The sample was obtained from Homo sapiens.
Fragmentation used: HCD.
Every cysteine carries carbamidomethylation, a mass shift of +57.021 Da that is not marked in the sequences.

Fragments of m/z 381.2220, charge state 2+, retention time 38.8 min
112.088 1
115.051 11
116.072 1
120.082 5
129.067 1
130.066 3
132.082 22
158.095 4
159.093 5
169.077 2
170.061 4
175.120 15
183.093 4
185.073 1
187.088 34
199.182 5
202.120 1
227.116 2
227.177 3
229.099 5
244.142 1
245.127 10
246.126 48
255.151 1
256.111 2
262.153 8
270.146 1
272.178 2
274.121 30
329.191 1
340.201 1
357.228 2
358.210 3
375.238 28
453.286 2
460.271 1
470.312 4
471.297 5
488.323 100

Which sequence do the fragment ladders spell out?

Precursor: m/z 381.2220; charge: 2+; neutral mass: 760.429 Da.

y series | from C-terminus | start H2O + H+ (19.018):
y1 175.120: +156.102 = R
y2 262.153: +87.033 = S
y3 375.238: +113.085 = L/I
y4 488.323: +113.085 = L/I
Interval from the last y ion to the full peptide (MH+): 273.11 = a mass that would fit C(+57.02) + L/I, or S + W

Combined: <gap 273.11>LLSR. These steps give only the mass of each gap. I and L are not distinguished.

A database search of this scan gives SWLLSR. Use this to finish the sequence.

SW accounts for the 273.11 gap (calc. 273.111).
Calculated mass 760.423 Da; observed 760.429 Da.

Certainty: very likely
Fragment annotation: 112.088 (immonium R-NH3); 158.095 (y1-NH3); 159.093 (immonium W); 175.120 (y1); 199.182 (int(LL-CO)); 227.177 (int(LL)); 244.142 (y2-H2O); 245.127 (y2-NH3); 246.126 (a2); 256.111 (b2-H2O); 262.153 (y2); 274.121 (b2); 329.191 (y5-NH3(2+)); 357.228 (y3-H2O); 358.210 (y3-NH3); 375.238 (y3); 470.312 (y4-H2O); 471.297 (y4-NH3); 488.323 (y4)